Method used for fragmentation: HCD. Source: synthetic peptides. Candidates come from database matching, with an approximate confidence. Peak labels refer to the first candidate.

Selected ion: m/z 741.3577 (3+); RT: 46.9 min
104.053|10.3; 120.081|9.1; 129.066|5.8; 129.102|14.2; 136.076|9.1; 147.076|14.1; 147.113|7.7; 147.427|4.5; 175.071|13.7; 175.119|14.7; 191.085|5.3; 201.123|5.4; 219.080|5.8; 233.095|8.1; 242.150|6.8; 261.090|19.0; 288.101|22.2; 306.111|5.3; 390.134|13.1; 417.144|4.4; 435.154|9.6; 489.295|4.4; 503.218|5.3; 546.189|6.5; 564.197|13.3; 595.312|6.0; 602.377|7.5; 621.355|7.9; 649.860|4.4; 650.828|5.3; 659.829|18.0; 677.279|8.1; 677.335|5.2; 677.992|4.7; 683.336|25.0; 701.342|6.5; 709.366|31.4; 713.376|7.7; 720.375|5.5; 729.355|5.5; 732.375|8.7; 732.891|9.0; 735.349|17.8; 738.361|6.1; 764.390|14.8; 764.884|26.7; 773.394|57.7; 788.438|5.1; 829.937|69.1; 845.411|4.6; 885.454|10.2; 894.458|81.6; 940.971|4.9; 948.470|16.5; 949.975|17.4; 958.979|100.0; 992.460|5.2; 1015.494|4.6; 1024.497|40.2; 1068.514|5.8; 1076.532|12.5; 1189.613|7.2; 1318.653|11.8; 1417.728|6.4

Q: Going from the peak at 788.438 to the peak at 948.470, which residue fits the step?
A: That is a gap of 160.032, so it matches cysteine (C) with carbamidomethylation (residue mass 160.031).

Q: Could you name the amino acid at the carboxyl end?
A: Arginine, symbol R.

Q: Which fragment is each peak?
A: Imm-M at 104.053, a2 at 147.076, b2 at 175.071, y1 at 175.119, internal SM-CO at 191.085, internal SM at 219.080, internal ME-CO at 233.095, internal IQ at 242.150, internal ME at 261.090, b3-H2O at 288.101, b3 at 306.111, internal MEE at 390.134, b4-H2O at 417.144, b4 at 435.154, y3 at 489.295, internal MEEI at 503.218, b5-H2O at 546.189, b5 at 564.197, y9 2+ at 595.312, y4 at 602.377, y10-H2O 2+ at 650.828, y10 2+ at 659.829, b6 at 677.279, y16 3+ at 683.336, y11 2+ at 709.366, precursor-H2O 3+ at 735.349, y12-H2O 2+ at 764.390, y12-NH3 2+ at 764.884, y12 2+ at 773.394, y6 at 788.438, y13 2+ at 829.937, y14-H2O 2+ at 885.454, y14 2+ at 894.458, y7 at 948.470, y15-H2O 2+ at 949.975, y15 2+ at 958.979, y16-H2O 2+ at 1015.494, y8 at 1076.532, y9 at 1189.613, y10 at 1318.653, y11 at 1417.728

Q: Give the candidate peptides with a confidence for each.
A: SSMEEIQVELQC[Carbamidomethyl]ADLWKR (confident)